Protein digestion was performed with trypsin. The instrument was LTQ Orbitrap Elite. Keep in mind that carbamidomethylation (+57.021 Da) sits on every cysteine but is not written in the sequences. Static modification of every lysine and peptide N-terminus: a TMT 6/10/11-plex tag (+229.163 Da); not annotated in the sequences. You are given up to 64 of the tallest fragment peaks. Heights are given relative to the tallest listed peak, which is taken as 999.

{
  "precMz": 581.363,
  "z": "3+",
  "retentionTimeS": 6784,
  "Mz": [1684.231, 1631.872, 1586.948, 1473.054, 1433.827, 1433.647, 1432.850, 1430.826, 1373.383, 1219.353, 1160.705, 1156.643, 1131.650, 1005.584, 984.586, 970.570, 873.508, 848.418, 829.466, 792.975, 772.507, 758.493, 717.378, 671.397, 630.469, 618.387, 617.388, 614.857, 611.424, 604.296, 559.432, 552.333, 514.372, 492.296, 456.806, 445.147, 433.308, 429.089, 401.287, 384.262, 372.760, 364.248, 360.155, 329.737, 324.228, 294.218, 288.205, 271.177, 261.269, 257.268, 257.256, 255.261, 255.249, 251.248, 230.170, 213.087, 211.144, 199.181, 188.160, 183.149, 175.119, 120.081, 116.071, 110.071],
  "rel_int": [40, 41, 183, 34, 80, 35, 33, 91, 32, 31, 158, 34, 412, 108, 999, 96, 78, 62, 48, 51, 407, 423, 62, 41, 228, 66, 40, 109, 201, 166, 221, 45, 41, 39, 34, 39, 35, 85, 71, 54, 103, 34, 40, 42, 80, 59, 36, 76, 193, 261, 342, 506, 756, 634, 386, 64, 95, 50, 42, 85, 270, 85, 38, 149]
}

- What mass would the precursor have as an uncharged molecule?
  A neutral mass of 1741.067 Da follows from (m/z − 1.00728) × 3.

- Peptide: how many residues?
  It has 11 residues.

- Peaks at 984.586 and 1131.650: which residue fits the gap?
  Here the gap is 147.064, a match for phenylalanine (F) with its residue mass of 147.068.

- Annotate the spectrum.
  175.119 -> y1, 288.205 -> y2, 401.287 -> y3, 514.372 -> y4, 611.424 -> y5, 758.493 -> y6, 970.570 -> y8, 294.218 -> b1^2+, 329.737 -> b2^2+, 772.507 -> b3, 984.586 -> b5, 1131.650 -> b6, 614.857 -> b7^2+, 671.397 -> b8^2+, 271.177 -> y2-NH3, 384.262 -> y3-NH3, 559.432 -> a1, 630.469 -> a2, 183.149 -> int(PI-CO), 211.144 -> int(PI), 213.087 -> int(PD), 324.228 -> int(PIL), 360.155 -> int(PDF), 120.081 -> immonium F, 230.170 -> intact tag

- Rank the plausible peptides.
  KANPDFPILIR, probability 99%

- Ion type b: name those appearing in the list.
  b1, b2, b3, b5, b6, b7 and b8.